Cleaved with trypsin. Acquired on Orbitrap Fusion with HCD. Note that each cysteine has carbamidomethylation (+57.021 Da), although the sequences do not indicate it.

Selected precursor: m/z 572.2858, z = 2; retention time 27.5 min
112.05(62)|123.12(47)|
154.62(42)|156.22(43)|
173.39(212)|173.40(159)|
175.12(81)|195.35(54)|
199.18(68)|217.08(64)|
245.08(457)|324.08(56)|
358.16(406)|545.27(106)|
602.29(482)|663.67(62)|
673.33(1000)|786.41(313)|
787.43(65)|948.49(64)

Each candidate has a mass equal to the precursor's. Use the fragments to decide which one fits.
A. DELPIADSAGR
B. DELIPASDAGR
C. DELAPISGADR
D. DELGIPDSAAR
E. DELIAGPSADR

E, which is DELIAGPSADR. Looking at matched b and y ions, we get 4 for A, 5 for B, 4 for C, 4 for D and 7 for E.

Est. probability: 0.99
Annotated peaks:
175.12: y1+
545.27: y5+
602.29: y6+
673.33: y7+
786.41: y8+
245.08: b2+
358.16: b3+
217.08: a2+